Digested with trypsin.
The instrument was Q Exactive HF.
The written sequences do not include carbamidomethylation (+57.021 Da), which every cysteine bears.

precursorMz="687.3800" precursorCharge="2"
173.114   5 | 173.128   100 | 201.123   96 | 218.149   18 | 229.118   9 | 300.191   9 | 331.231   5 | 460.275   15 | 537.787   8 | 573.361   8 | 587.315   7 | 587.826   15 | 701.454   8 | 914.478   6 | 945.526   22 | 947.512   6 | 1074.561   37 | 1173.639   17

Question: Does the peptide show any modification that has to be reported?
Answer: None to report.

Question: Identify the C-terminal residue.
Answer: Lysine (K).

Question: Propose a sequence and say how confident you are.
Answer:
- SLVEEDKIELAK	0.85
- SLVEEDKLELAK	0.15

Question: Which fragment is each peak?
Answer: 173.128 (a2+), 201.123 (b2+), 218.149 (y2+), 229.118 (VE internal), 300.191 (b3+), 331.231 (y3+), 460.275 (y4+), 537.787 (y9++), 573.361 (y5+), 587.315 (y10++), 701.454 (y6+), 914.478 (b8+), 945.526 (y8+), 1074.561 (y9+), 1173.639 (y10+)

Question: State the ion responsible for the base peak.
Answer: The ion a2+ accounts for m/z 173.128: the first 2 residues (SL), charge 1+, minus CO.

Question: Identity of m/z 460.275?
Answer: Ion: y4+. m/z: 460.275. Corresponds to the last 4 residues (ELAK), charge 1+.

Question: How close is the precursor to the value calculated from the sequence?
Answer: Error in ppm: +0.4 (calculated m/z 687.3798).

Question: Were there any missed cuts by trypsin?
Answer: 1: after K7.